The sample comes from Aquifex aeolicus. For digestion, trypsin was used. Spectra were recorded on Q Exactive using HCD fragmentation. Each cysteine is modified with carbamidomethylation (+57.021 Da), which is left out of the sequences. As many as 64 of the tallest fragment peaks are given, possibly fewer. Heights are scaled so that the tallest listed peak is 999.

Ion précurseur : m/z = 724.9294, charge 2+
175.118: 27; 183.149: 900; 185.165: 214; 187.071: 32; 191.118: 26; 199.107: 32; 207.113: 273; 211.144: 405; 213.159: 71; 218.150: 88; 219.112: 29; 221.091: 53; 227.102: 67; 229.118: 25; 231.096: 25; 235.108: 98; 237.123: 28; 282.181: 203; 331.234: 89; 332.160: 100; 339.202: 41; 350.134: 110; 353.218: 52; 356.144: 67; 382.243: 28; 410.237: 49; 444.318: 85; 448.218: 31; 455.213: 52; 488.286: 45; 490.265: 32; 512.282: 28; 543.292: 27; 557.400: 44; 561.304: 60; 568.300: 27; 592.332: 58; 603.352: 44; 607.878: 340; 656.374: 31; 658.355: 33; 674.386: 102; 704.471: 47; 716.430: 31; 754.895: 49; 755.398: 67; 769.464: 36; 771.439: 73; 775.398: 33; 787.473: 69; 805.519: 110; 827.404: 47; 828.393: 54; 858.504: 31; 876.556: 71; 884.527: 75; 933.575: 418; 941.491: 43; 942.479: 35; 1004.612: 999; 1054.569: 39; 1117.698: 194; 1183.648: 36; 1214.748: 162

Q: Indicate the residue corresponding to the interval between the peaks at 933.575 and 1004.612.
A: The observed gap, 71.037, agrees with the residue mass of alanine (A), 71.037.

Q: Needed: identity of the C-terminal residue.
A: Lysine, i.e. K.

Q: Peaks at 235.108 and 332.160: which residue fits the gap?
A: The residue mass of proline (P) is 97.053, which matches the gap of 97.052.

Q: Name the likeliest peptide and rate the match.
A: AYPIAGATFILLAK - very strong

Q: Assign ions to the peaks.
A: 218.150 y2; 331.234 y3; 444.318 y4; 557.400 y5; 704.471 y6; 805.519 y7; 876.556 y8; 933.575 y9; 1004.612 y10; 1117.698 y11; 1214.748 y12; 607.878 y12^2; 235.108 b2; 332.160 b3; 207.113 a2; 183.149 int(PI-CO); 211.144 int(PI); 282.181 int(PIA); 339.202 int(PIAG); 410.237 int(PIAGA)

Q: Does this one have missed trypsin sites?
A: No missed sites.

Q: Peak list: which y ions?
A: y2, y3, y4, y5, y6, y7, y8, y9, y10, y11 and y12.